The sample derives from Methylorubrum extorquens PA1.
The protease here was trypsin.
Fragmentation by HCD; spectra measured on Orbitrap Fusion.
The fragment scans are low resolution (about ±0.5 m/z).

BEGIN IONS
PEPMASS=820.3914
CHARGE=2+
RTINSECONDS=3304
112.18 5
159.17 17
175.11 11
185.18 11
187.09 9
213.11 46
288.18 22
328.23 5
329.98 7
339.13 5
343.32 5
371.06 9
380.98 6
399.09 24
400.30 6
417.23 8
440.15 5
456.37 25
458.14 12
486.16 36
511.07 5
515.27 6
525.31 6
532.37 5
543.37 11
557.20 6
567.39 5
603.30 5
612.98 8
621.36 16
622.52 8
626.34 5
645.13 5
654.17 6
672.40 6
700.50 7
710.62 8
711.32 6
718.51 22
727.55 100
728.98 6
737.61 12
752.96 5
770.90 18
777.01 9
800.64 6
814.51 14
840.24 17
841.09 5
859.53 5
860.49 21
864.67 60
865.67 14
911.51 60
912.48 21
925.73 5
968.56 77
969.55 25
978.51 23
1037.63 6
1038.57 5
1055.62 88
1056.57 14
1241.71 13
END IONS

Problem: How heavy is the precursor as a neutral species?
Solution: In daltons, 1638.768, from (m/z − 1.00728) × 2.

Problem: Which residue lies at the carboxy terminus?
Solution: Arginine, i.e. R.

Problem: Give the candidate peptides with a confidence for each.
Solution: VSPDWSGPPNADEIR (secure, 99%)

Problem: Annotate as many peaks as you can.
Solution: 727.55 y13++, 1055.62 y10+, 968.56 y9+, 911.51 y8+, 456.37 y8++, 969.55 y9+ iso1, 718.51 y13-H2O++, 288.18 y2+, 912.48 y8+ iso1, 770.90 y14++, 621.36 y11++, 1056.57 y10+ iso1, 814.51 y7+, 1241.71 y11+, 175.11 y1+, 187.09 b2+, 417.23 y3+, 700.50 y6-NH3+, 672.40 b6+, 515.27 y4-NH3+, 711.32 b7-H2O+, 603.30 y5+, 567.39 b5-H2O+, 532.37 y4+

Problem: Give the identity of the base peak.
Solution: For m/z 727.55, the assignment is y13++: the last 13 residues (PDWSGPPNADEIR), charge 2+.